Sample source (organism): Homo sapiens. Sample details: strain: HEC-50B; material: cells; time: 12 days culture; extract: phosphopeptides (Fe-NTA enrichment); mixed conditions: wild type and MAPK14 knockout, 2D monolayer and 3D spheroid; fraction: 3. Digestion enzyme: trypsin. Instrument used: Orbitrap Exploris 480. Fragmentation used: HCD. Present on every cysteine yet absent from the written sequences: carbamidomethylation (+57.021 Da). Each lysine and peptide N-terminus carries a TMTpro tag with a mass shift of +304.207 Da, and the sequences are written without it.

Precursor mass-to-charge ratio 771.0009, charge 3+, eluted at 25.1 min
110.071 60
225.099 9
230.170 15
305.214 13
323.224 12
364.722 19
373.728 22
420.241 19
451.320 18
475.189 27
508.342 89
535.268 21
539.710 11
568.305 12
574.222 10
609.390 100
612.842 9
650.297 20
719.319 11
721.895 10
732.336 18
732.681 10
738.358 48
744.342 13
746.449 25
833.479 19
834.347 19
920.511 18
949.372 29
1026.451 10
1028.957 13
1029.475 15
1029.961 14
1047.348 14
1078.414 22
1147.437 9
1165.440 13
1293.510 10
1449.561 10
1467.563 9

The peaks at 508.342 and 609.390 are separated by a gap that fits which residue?
Difference 101.048, in line with threonine (T) (residue mass 101.048).

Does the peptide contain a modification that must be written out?
Yes, it is modified: phosphorylation on S4.

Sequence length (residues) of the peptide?
15 amino acid residues.

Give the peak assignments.
451.320 → y1 +K
508.342 → y2 +G
609.390 → y3 +T
746.449 → y4 +H
373.728 → y4 2+
833.479 → y5 +S
920.511 → y6 +S
568.305 → y8 2+ +SQ
420.241 → b1 +D
535.268 → b2 +D
650.297 → b3 +D
1047.348 → b6 +S(ph)DD
364.722 → y4-H2O 2+
719.319 → b4-H3PO4
834.347 → b5-H3PO4
949.372 → b6-H3PO4
1078.414 → b7-H3PO4
1165.440 → b8-H3PO4
1293.510 → b9-H3PO4
1467.563 → b11-H3PO4
225.099 → internal SH
110.071 → imm(H)
305.214 → whole tag

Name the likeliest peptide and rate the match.
DDDS(ph)DDESQSSHTGK
Conf.: very high